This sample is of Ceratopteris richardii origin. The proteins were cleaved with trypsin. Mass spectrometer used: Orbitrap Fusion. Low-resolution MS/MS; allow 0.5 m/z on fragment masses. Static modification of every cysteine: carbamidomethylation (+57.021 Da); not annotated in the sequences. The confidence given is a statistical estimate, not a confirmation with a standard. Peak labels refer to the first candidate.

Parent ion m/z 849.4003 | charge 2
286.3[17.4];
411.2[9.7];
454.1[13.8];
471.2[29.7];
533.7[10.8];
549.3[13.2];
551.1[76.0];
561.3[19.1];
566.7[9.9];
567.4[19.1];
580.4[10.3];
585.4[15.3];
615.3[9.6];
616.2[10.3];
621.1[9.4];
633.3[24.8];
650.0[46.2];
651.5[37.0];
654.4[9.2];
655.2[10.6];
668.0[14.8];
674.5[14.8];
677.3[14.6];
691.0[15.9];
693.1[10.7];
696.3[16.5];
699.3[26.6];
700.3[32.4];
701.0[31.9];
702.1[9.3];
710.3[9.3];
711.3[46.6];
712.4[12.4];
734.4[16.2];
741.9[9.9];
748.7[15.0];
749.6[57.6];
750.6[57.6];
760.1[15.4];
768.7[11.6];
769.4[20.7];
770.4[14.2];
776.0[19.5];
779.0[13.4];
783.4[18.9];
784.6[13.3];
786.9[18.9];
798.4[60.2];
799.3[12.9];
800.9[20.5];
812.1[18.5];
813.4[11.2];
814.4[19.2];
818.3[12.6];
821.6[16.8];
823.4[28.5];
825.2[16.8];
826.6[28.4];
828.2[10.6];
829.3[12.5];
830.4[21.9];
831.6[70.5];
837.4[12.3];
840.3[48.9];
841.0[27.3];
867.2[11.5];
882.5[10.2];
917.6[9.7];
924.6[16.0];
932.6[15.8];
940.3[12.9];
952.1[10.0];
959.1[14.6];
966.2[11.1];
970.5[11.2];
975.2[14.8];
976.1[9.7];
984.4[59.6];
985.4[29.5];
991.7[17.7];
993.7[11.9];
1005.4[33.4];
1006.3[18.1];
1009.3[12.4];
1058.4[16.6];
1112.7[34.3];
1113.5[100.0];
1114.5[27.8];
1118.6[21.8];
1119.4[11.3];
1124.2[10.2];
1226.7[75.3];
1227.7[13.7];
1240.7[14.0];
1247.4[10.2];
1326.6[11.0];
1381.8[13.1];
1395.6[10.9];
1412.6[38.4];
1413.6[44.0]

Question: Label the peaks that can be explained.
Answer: 711.3 y6, 798.4 y7, 984.4 y8, 1113.5 y9, 1226.7 y10, 1412.6 y12, 286.3 b2, 585.4 b5, 549.3 y4-H2O, 696.3 b6-H2O, 882.5 b7-H2O, 567.4 b5-H2O or y4, 654.4 y5 or y11-H2O^2, 840.3 p-H2O^2, 712.4 y6+i, 799.3 y7+i, 985.4 y8+i, 1114.5 y9+i, 1227.7 y10+i

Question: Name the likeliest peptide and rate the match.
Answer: WVSVIEWSGSDNYR - secure, 99%

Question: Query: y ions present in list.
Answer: y6, y7, y8, y9, y10 and y12.

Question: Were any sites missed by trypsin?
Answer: No, none.